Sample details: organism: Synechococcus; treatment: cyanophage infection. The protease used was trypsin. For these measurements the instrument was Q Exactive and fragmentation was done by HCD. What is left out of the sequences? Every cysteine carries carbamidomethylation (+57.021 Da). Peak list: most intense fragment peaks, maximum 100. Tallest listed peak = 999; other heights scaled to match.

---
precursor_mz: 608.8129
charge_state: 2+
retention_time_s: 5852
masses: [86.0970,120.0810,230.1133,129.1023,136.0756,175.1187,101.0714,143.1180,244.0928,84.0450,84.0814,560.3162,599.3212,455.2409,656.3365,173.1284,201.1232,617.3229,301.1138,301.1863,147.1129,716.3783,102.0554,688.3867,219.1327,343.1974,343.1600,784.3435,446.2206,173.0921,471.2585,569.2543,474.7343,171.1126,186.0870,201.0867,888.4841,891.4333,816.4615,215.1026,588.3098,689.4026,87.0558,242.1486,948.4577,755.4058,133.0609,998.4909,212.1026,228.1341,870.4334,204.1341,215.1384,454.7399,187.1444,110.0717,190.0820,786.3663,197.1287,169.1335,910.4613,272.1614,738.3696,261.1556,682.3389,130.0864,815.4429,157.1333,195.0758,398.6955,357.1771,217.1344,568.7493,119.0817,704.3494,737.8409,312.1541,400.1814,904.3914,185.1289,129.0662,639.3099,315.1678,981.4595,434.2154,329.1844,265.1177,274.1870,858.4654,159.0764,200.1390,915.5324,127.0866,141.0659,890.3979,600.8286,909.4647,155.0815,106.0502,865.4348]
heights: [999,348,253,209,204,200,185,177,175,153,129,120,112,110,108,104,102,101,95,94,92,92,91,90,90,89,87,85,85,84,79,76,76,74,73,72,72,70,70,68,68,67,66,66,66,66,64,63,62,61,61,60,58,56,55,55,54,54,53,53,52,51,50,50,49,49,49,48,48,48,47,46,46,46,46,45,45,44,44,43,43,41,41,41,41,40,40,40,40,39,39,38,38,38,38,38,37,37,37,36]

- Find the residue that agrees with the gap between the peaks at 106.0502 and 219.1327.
  The spacing comes out at 113.0825. That corresponds to leucine or isoleucine (L/I), residue mass 113.0841.

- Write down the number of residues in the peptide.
  It contains 11 residues.

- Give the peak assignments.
  106.0502,y1 +S
219.1327,y2 +L
230.1133,b2 +TQ
343.1974,b3 +L
471.2585,b4 +Q
656.3365,b6 +GQ
755.4058,b7 +V
870.4334,b8 +D
998.4909,b9 +Q
201.1232,y2-H2O
329.1844,y3-H2O
212.1026,b2-H2O
639.3099,b6-NH3
981.4595,b9-NH3
343.1600,int QVD
357.1771,int DQL
400.1814,int GQVD
84.0450,immonium Q-NH3
86.0970,immonium L/I
101.0714,immonium Q

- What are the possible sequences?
  1. TQLQGQVDQLS, probability 99%

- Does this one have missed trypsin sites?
  Missed cleavages: none.